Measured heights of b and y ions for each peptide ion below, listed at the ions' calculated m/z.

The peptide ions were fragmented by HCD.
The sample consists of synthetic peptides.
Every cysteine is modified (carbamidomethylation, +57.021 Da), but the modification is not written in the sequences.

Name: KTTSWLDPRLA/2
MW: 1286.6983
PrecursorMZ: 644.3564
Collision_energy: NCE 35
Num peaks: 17
203.14 16 y2
230.15 23 b2
331.20 11 b3
359.24 7 y3
418.23 10 b4
456.29 999 y4
465.24 2 b8^2+
543.29 5 b9^2+
571.32 10 y5
604.31 12 b5
684.40 14 y6
717.39 11 b6
832.42 75 b7
870.48 17 y7
957.52 22 y8
1058.56 34 y9
1159.61 22 y10

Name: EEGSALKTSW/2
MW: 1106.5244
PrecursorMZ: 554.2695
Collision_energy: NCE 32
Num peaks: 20
205.10 843 y1
259.09 350 b2
292.13 375 y2
316.11 56 b3
317.68 17 y5^2+
353.20 34 y6^2+
393.18 113 y3
396.72 26 y7^2+
403.15 20 b4
474.18 35 b5
521.27 999 y4
587.27 23 b6
634.36 914 y5
705.39 679 y6
715.36 23 b7
792.43 193 y7
816.41 69 b8
849.45 762 y8
903.44 70 b9
978.49 44 y9

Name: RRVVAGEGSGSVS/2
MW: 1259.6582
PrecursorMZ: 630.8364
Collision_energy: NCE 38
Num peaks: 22
106.05 27 y1
205.12 140 y2
292.15 7 y3
313.21 32 b2
320.21 31 b6^2+
349.17 10 y4
384.73 378 b7^2+
412.28 17 b3
413.24 61 b8^2+
456.75 101 b9^2+
485.26 325 b10^2+
493.23 20 y6
511.35 24 b4
528.78 999 b11^2+
578.32 262 b12^2+
582.38 19 b5
639.40 21 b6
768.45 33 b7
825.47 21 b8
969.52 42 b10
1056.55 47 b11
1104.56 28 y12

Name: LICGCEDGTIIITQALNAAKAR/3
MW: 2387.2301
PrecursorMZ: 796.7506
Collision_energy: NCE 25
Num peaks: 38
175.12 26 y1
227.18 398 b2
246.16 23 y2
315.69 9 y6^2+
372.23 10 y7^2+
374.25 26 y3
387.21 344 b3
407.75 7 y8^2+
444.23 39 b4
445.29 18 y4
471.78 11 y9^2+
516.33 19 y5
522.30 45 y10^2+
578.84 48 y11^2+
604.26 28 b5
630.37 57 y6
635.39 46 y12^2+
691.93 37 y13^2+
733.30 33 b6
742.45 30 y14^2+
743.45 64 y7
770.96 163 y15^2+
814.49 63 y8
828.48 175 y16^2+
848.33 16 b7
893.00 242 y17^2+
942.55 44 y9
973.01 196 y18^2+
1001.52 717 y19^2+
1006.40 23 b9
1043.60 85 y10
1081.54 999 y20^2+
1119.48 28 b10
1138.08 23 y21^2+
1156.68 50 y11
1232.56 19 b11
1269.76 33 y12
1382.85 7 y13

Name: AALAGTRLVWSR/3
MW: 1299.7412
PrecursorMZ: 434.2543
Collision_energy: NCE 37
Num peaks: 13
143.08 209 b2
175.12 289 y1
256.17 79 b3
262.15 90 y2
408.75 37 y6^2+
448.23 218 y3
459.27 37 y7^2+
487.78 415 y8^2+
523.30 999 y9^2+
547.30 197 y4
579.84 469 y10^2+
615.36 163 y11^2+
660.38 241 y5

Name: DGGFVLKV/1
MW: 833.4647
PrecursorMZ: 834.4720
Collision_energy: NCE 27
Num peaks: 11
230.08 41 b3
246.18 319 y2
359.27 415 y3
377.15 452 b4
458.33 136 y4
476.21 999 b5
589.30 508 b6
605.40 23 y5
662.42 27 y6
717.39 109 b7
719.45 187 y7

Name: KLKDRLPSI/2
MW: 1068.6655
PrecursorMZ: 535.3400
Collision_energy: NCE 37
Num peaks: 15
132.10 55 y1
219.13 68 y2
242.19 80 b2
316.19 127 y3
370.28 17 b3
414.75 65 y7^2+
426.28 27 b7^2+
469.79 22 b8^2+
471.29 39 y8^2+
585.37 172 y5
641.41 43 b5
700.40 269 y6
754.49 42 b6
828.49 999 y7
941.58 614 y8

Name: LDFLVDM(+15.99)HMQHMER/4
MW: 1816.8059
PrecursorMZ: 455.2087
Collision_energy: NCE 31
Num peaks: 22
175.12 186 y1
229.12 316 b2
286.63 18 y4^2+
304.16 75 y2
372.49 47 y8^3+
376.19 152 b3
410.83 22 y9^3+
416.18 56 y6^2+
435.20 204 y3
443.85 159 y10^3+
481.55 92 y11^3+
484.71 330 y7^2+
530.57 19 y12^3+
558.23 423 y8^2+
572.26 259 y4
615.74 773 y9^2+
665.28 999 y10^2+
700.32 299 y5
721.82 494 y11^2+
795.35 20 y12^2+
831.36 317 y6
968.42 167 y7

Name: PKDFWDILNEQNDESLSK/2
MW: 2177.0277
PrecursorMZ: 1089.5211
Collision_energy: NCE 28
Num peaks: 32
147.11 43 y1
226.15 447 b2
234.14 333 y2
341.18 378 b3
347.23 175 y3
434.26 402 y4
488.25 288 b4
563.30 425 y5
674.33 539 b5
678.33 150 y6
789.36 750 b6
792.37 261 y7
808.37 35 b13^2+
872.89 30 b14^2+
902.44 999 b7
916.41 79 b15^2+
920.43 322 y8
972.95 119 b16^2+
1015.52 890 b8
1040.99 234 y17^2+
1049.47 366 y9
1129.57 241 b9
1163.52 954 y10
1258.61 291 b10
1276.60 863 y11
1386.67 103 b11
1389.69 490 y12
1500.71 42 b12
1504.71 397 y13
1615.74 93 b13
1690.79 128 y14
1952.89 36 y16

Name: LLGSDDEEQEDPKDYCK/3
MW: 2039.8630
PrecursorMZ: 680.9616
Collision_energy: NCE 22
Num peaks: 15
147.11 15 y1
227.18 282 b2
284.20 26 b3
371.23 9 b4
405.69 85 y6^2+
470.21 17 y3
601.28 10 b6
720.80 21 y11^2+
778.31 42 y12^2+
810.38 64 y6
835.83 53 y13^2+
879.34 64 y14^2+
907.85 999 y15^2+
964.40 93 y16^2+
1231.50 11 b11

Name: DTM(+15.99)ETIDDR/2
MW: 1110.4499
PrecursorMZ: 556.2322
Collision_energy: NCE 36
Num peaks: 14
175.12 414 y1
217.08 103 b2
259.63 3 y4^2+
290.15 999 y2
364.12 83 b3
405.17 330 y3
448.19 25 y7^2+
493.16 18 b4
498.72 5 y8^2+
518.26 318 y4
594.21 5 b5
619.30 723 y5
748.35 683 y6
895.38 121 y7